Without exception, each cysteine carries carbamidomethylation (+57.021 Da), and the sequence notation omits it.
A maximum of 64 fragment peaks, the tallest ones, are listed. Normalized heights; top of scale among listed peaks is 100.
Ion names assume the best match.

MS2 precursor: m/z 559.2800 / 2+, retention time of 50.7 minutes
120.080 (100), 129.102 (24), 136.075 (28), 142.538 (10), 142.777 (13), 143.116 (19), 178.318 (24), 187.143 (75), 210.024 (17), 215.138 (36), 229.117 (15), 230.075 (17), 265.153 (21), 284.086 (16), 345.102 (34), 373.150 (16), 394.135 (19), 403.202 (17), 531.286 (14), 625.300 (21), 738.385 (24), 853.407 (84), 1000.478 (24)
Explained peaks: 265.153 y2; 625.300 b5; 738.385 b6; 853.407 b7; 1000.478 b8; 403.202 b3-H2O; 229.117 internal-LD; 120.080 imm F; 136.075 imm Y
Proposed peptides:
1. KYEGFLDFV [very high]
Mods: none; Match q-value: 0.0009; Precursor neutral mass: 1116.545 Da; Residues whose order the peaks leave open: K1-F5

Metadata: The proteins were cleaved with trypsin. Mass spectrometer LTQ Orbitrap Elite, fragmentation HCD.